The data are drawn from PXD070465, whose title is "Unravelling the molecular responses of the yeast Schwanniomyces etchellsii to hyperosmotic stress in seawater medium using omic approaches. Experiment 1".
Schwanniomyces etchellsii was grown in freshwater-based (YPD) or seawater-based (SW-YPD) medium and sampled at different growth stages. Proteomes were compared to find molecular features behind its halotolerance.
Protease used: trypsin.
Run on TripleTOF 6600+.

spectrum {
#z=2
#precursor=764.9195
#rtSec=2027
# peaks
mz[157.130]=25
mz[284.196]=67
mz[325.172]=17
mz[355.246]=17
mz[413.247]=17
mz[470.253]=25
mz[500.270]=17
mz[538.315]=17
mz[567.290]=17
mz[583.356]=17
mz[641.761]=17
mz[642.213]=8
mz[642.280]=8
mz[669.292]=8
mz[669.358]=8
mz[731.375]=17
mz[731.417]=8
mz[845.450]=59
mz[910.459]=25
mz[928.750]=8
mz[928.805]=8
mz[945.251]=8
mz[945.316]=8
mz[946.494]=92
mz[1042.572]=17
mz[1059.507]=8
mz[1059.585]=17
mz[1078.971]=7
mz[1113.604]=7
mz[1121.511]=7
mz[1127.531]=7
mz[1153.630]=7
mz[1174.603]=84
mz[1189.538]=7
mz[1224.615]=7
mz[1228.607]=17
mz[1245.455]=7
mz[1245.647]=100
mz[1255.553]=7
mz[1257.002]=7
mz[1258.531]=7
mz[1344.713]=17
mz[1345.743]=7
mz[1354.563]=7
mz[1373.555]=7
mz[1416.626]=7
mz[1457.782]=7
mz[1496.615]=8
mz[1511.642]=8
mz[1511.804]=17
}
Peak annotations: 284.20 b3, 470.25 b5, 583.36 b6, 731.42 y6, 845.45 y7, 910.46 b9-17, 946.49 y8, 1042.57 y9-17, 1059.59 y9, 1174.60 y10, 1224.62 b12-17, 1228.61 y11-17, 1245.65 y11, 1344.71 y12, 1457.78 y13
Likeliest peptide: ALVADLTNELNSLR (confidence 99%)
PTMs: none
Monoisotopic mass: 1527.8257 Da
Mass error: -0.8 ppm
Matched intensity: 60%
Backbone bonds with an ion: 8 of 13
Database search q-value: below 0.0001
Observed mass: 1527.824 Da
Residues whose order the peaks leave open: E9-R14